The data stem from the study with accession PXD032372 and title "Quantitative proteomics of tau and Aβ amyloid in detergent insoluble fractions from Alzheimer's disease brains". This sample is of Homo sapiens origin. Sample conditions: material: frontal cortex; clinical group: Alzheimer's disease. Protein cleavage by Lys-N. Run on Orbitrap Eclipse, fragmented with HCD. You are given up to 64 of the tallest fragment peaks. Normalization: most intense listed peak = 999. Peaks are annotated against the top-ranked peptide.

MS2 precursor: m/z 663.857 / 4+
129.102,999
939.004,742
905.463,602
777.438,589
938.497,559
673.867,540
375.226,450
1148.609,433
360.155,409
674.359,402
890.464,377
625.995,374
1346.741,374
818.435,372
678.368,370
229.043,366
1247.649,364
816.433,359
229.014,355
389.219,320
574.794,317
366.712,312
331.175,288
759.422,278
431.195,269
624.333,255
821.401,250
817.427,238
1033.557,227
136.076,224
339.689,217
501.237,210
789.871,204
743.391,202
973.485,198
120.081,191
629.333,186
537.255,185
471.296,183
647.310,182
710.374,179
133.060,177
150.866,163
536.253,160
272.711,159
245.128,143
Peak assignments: 120.081 = immonium F, 245.128 = y_2-NH3+, 331.175 = b_6-NH3++, 339.689 = b_6++, 360.155 = internal PFD, 389.219 = b_7++, 431.195 = internal PFDA, 574.794 = y_11++, 624.333 = y_12++, 625.995 = y_18+++, 629.333 = internal PFDAVV, 673.867 = y_13++, 678.368 = b_6+, 759.422 = b_7-H2O+, 777.438 = b_7+, 816.433 = y_16++, 818.435 = y_8+, 905.463 = y_9+, 938.497 = y_18++, 939.004 = y_18++ iso1, 1033.557 = y_10+, 1148.609 = y_11+, 1247.649 = y_12+, 1346.741 = y_13+
Possible identities: {"KIHGQNVPFDAVVVDKSTGEGVIRS": 0.90}
Mods: none
Formula: C116H190N34O37
Theoretical neutral mass: 2651.4031 Da
Protein match: Calsyntenin-1 (CLSTN1, O94985)
Order not fixed by the main ion series: K1-N6, P8-F9, D10-V12, T18-S25